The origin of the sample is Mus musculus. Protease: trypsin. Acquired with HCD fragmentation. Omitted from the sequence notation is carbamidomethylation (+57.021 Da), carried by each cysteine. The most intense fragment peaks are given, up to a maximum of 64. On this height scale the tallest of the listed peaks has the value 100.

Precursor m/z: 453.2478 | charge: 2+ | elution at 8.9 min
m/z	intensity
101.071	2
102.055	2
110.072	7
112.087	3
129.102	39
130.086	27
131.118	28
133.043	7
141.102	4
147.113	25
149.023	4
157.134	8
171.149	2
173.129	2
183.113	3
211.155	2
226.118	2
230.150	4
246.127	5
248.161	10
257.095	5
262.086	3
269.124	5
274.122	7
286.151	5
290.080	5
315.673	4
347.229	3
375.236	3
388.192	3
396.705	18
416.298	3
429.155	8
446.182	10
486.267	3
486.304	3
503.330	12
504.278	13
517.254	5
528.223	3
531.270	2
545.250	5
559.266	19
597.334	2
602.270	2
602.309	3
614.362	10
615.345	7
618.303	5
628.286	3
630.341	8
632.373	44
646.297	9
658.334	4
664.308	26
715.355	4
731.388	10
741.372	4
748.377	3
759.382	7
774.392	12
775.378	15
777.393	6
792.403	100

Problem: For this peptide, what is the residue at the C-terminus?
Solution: Lysine (K).

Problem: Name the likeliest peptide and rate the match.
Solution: LCERVTK
Estimated confidence: 99%

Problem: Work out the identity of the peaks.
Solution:
* 102.055 = E immonium
* 112.087 = R-NH3 immonium
* 129.102 = y1-H2O
* 130.086 = y1-NH3
* 133.043 = C(cam) immonium
* 147.113 = y1
* 230.150 = y2-H2O
* 246.127 = a2
* 248.161 = y2
* 262.086 = internal CE-CO
* 274.122 = b2
* 286.151 = internal ER
* 290.080 = internal CE
* 347.229 = y3
* 388.192 = y6-NH3++
* 396.705 = y6++
* 446.182 = internal CER
* 486.267 = internal ERVT
* 486.304 = y4-NH3
* 503.330 = y4
* 531.270 = a4
* 545.250 = internal CERV
* 559.266 = b4
* 614.362 = y5-H2O
* 615.345 = y5-NH3
* 630.341 = a5
* 632.373 = y5
* 658.334 = b5
* 731.388 = a6
* 741.372 = b6-H2O
* 759.382 = b6
* 774.392 = y6-H2O
* 775.378 = y6-NH3
* 792.403 = y6

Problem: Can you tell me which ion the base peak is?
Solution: The m/z 792.403 peak is y6, meaning the last 6 residues (CERVTK), charge 1+.

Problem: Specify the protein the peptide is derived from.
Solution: Eukaryotic translation initiation factor 3 subunit A (Eif3a, P23116), residues 403 to 409.